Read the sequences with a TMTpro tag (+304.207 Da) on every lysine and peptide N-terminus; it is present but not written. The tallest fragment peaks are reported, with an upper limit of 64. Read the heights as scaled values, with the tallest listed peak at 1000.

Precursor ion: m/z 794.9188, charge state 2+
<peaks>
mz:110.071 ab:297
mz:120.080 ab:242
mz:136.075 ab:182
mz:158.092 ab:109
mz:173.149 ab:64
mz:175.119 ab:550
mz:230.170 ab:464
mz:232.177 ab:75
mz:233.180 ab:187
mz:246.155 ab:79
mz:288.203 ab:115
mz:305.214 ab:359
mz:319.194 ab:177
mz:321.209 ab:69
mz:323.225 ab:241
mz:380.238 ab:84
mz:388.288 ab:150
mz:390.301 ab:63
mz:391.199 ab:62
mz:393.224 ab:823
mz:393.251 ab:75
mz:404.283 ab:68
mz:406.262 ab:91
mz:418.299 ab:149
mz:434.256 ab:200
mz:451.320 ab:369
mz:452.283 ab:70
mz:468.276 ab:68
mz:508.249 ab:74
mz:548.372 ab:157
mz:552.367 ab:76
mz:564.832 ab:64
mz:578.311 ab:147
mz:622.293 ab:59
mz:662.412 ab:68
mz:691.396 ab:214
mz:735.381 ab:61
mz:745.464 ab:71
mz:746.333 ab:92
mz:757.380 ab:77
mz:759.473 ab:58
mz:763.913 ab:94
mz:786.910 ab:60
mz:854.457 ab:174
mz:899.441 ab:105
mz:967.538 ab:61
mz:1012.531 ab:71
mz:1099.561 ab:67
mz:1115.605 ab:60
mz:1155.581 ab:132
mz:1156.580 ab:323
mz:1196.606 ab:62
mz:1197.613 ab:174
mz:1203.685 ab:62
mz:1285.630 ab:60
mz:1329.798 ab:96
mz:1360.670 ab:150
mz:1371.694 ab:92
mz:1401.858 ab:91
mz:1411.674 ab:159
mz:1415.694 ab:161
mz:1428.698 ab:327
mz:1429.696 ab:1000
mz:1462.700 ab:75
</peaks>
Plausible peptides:
#1 EGSIYLNDFAR [0.99]
Modifications: only the fixed ones
Molecular formula: C65[13C]7H110N16[15N]2O22
Monoisotopic mass: 1587.8218 Da
Precursor mass error: +0.8 ppm
Share of listed intensity explained: 36%
Backbone bonds with an ion: 9 of 10
Source protein: Stabilin-1 (Stab1, Q8R4Y4)
Protein positions: 1679-1689
Organism: Mus musculus
Neutral mass: 1587.823 Da
Order not shown by the fragments: G2-S3
Marked peaks: y1 (175.119), y2 (246.155), y3 (393.224), y4 (508.249), y5 (622.293), y6 (735.381), y10 (1155.581), b1 (434.256), b3 (578.311), b4 (691.396), b5 (854.457), b6 (967.538), b8 (1196.606), y1-NH3 (158.092), a1 (406.262), int. YLN (391.199), imm. F (120.080), imm. Y (136.075), intact tag (305.214)

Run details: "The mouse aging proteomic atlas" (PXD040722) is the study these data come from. The sample material stems from Mus musculus. Experimental condition: strain: C57BL/6J; genotype: wild type; mixed in run: ages 6, 15, 24 and 30 months. Digestion: trypsin. Instrument for these spectra: Orbitrap Fusion Lumos.